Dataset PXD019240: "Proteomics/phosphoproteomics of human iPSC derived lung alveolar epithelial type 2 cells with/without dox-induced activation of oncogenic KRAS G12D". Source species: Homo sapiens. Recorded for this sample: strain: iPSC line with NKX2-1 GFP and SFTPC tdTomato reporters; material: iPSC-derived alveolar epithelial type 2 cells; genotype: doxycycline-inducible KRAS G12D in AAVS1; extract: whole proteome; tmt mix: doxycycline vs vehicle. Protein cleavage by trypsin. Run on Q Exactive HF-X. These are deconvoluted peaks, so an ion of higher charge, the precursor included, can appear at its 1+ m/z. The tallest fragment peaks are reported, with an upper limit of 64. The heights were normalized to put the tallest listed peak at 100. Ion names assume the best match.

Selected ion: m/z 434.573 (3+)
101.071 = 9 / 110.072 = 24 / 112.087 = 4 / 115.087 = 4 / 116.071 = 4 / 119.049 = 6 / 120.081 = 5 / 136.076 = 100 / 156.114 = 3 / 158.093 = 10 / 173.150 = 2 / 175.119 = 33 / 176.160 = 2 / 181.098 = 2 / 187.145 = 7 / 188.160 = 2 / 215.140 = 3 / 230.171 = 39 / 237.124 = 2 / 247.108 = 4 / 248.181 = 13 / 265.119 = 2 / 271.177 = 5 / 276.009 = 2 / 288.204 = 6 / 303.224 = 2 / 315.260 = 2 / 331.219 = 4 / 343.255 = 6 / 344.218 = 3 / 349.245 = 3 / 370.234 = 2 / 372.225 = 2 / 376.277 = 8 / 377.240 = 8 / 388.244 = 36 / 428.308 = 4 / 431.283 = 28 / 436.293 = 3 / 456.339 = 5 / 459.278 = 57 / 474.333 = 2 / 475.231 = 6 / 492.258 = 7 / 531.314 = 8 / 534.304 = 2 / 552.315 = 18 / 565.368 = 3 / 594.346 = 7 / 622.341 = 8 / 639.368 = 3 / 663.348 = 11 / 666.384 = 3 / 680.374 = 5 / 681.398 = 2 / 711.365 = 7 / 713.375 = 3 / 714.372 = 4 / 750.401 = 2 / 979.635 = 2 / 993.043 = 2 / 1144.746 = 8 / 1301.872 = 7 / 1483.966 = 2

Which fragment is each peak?
immonium Y 136.076
b3 459.278
whole tag 230.171
b2 388.244
y1 175.119
a3 431.283
y4 552.315
y5-NH3 663.348
y1-NH3 158.093
immonium Q 101.071
b4 622.341
a4 594.346
int. TI-CO 187.145
y2 288.204
y2-NH3 271.177
y5 680.374
b1 331.219
immonium R-NH3 112.087
int. YT-H2O 247.108
int. TI 215.140
int. YT 265.119
a1 303.224
b5 750.401
int. YT-CO 237.124
y3-NH3 372.225
y4-H2O 534.304
b2-H2O 370.234

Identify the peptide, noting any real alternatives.
[TMT6plex]-TGAYQYTIR, probability 0.99